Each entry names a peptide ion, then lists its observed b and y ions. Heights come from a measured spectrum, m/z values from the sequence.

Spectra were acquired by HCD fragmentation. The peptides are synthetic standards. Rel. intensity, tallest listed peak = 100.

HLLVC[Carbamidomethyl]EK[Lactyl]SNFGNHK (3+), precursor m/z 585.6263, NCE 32
147.113 75 y1
251.150 96 b2
284.172 33 y2
301.656 2 y5 2+
364.234 29 b3
376.692 4 b6 2+
402.193 28 y7 2+
455.236 100 y4
463.303 70 b4
602.305 56 y5
650.821 3 b10 2+
716.347 36 y6
803.379 86 y7
1003.496 7 y8
1132.538 6 y9
1153.567 3 b9

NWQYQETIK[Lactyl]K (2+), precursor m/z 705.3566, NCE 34
147.113 33 y1
301.130 39 b2
347.229 100 y2
429.188 33 b3
460.313 26 y3
561.361 36 y4
690.403 26 y5
818.462 26 y6
981.525 94 y7
1063.484 9 b8
1109.584 48 y8

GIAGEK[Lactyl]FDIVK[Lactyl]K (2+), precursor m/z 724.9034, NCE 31
147.113 100 y1
171.113 67 b2
242.150 44 b3
299.171 13 b4
347.229 48 y2
388.203 3 b7 2+
446.297 26 y3
511.300 28 y7 2+
559.381 10 y4
674.408 17 y5
775.398 14 b7
821.477 18 y6
1003.509 1 b9
1021.593 16 y7
1150.635 3 y8
1207.657 30 y9
1278.694 16 y10

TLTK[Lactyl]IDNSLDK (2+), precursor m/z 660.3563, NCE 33
147.113 100 y1
215.139 88 b2
262.140 15 y2
316.187 12 b3
375.224 11 y3
462.256 16 y4
516.303 14 b4
553.290 18 y9 2+
576.299 31 y5
691.326 56 y6
804.410 65 y7
1004.526 40 y8
1105.573 84 y9

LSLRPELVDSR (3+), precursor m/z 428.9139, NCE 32
175.119 9 y1
201.123 9 b2
235.658 1 b4 2+
238.627 1 y4 2+
262.151 80 y2
284.184 1 b5 2+
348.706 2 b6 2+
377.178 14 y3
408.217 1 y7 2+
476.246 6 y4
486.267 6 y8 2+
542.809 29 y9 2+
567.361 1 b5
586.325 100 y10 2+
589.330 3 y5
696.404 11 b6
718.373 1 y6
809.488 5 b7
815.426 9 y7

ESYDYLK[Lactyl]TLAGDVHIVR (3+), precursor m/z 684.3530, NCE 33
175.119 15 y1
217.082 10 b2
262.669 11 y4 2+
274.187 11 y2
312.203 7 y5 2+
369.716 3 y6 2+
380.145 1 b3
387.271 19 y3
398.227 9 y7 2+
433.746 26 y8 2+
490.288 11 y9 2+
495.172 5 b4
524.330 22 y4
540.812 12 y10 2+
623.399 33 y5
640.870 21 y11 2+
658.235 2 b5
697.412 5 y12 2+
738.426 10 y6
771.320 3 b6
778.943 2 y13 2+
795.447 72 y7
866.484 100 y8
979.568 53 y9
1080.616 68 y10
1280.732 14 y11
1393.816 2 y12

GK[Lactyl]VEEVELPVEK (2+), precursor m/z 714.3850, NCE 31
147.113 14 y1
258.145 84 b2
276.155 11 y2
357.213 17 b3
375.224 1 y3
471.761 1 y8 2+
472.277 53 y4
478.750 2 b8 2+
486.256 8 b4
536.282 1 y9 2+
585.361 22 y5
615.298 4 b5
641.332 2 b11 2+
714.403 100 y6
813.472 12 y7
843.409 2 b7
942.514 14 y8
956.494 2 b8
1053.546 2 b9
1071.557 24 y9
1152.615 1 b10
1170.625 19 y10
1281.657 1 b11

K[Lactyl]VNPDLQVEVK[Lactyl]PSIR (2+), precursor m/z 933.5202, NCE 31
175.119 89 y1
288.203 26 y2
300.192 61 b2
375.235 4 y3
414.235 64 b3
472.288 100 y4
500.295 2 y8 2+
626.314 6 b5
672.404 48 y5
726.906 23 y12 2+
739.398 20 b6
771.472 15 y6
867.457 8 b7
900.515 82 y7
966.525 8 b8
999.583 33 y8
1095.568 9 b9
1127.642 23 y9
1194.636 2 b10
1240.726 19 y10
1355.753 6 y11
1452.806 80 y12
1566.849 24 y13
1578.837 1 b13

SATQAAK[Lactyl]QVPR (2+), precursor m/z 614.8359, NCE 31
159.076 30 b2
175.119 26 y1
260.124 10 b3
272.172 91 y2
350.211 1 y5 2+
371.240 24 y3
385.730 8 y6 2+
388.183 4 b4
421.248 4 y7 2+
459.220 16 b5
485.277 7 y8 2+
499.299 33 y4
535.801 1 y9 2+
571.320 2 y10 2+
699.415 31 y5
730.373 2 b7
770.452 62 y6
841.489 100 y7
858.432 1 b8
957.500 4 b9
969.548 19 y8
1070.595 8 y9
1141.632 1 y10

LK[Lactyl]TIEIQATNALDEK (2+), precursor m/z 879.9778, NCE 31
147.113 100 y1
276.155 24 y2
314.207 82 b2
391.182 27 y3
415.255 47 b3
485.284 1 b8 2+
495.249 7 y9 2+
504.266 33 y4
575.304 7 y5
657.382 29 b5
672.854 13 y12 2+
684.890 1 b12 2+
689.346 17 y6
790.394 9 y7
861.431 44 y8
989.490 48 y9
1102.574 20 y10
1184.652 4 b10
1231.616 10 y11
1344.701 8 y12
1445.748 25 y13

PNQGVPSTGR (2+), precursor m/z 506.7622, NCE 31
175.119 32 y1
212.103 31 b2
232.140 1 y2
259.140 9 y5 2+
308.674 3 y6 2+
333.188 1 y3
340.162 16 b3
397.183 9 b4
420.220 4 y4
496.251 9 b5
517.273 100 y5
616.341 9 y6
673.363 35 y7
680.336 2 b7
801.421 28 y8
915.464 18 y9

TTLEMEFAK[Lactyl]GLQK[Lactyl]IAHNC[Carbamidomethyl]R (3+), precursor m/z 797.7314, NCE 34
175.119 87 y1
203.103 56 b2
445.229 33 b4
657.289 28 y5
843.941 40 y13 2+
1095.046 30 y17 2+
1268.653 100 y10

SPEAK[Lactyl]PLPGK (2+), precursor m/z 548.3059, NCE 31
147.113 69 y1
185.092 45 b2
204.134 17 y2
301.187 100 y3
314.135 27 b3
414.271 7 y4
504.790 18 y9 2+
511.324 33 y5
585.288 23 b5
682.341 3 b6
711.440 2 y6
782.477 21 y7
795.425 8 b7
911.520 15 y8

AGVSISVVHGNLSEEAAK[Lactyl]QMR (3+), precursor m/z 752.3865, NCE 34
129.066 14 b2
175.119 69 y1
228.134 45 b3
306.159 25 y2
315.166 29 b4
317.671 9 y4 2+
353.189 13 y5 2+
388.708 9 y6 2+
434.218 59 y3
634.334 53 y4
705.371 86 y5
771.870 96 y13 2+
776.408 100 y6
821.404 25 y14 2+
870.939 8 y15 2+
905.451 81 y7
907.500 8 b10
914.455 62 y16 2+
970.997 25 y17 2+
1014.513 82 y18 2+
1021.543 17 b11
1034.494 60 y8
1092.557 12 y20 2+
1121.526 98 y9
1134.627 9 b12
1234.610 23 y10
1348.653 26 y11
1405.674 97 y12
1542.733 59 y13
1641.801 13 y14